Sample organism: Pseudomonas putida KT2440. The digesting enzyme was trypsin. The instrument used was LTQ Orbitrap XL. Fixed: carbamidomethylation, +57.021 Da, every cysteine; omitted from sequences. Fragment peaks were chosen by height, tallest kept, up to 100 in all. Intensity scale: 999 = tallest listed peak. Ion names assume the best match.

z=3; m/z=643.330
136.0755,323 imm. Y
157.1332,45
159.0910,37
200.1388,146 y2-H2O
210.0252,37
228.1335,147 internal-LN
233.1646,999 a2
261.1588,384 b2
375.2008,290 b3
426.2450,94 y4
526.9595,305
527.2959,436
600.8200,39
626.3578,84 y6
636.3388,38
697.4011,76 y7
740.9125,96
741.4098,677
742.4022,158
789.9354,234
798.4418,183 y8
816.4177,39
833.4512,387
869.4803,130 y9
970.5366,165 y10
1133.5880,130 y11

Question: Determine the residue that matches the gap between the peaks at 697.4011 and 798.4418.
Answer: The gap equals 101.0407 and corresponds to threonine (T), which has a residue mass of 101.0477.

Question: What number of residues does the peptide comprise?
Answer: Peptide length = 17 residues.

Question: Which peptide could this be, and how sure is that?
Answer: FLNLFCYTATATVHAAK - secure

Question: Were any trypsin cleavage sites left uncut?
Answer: The peptide contains none.

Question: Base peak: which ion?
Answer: That peak, m/z 233.1646, is a2: the first 2 residues (FL), charge 1+, minus CO.

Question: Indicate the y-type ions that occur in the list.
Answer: y4, y6, y7, y8, y9, y10 and y11.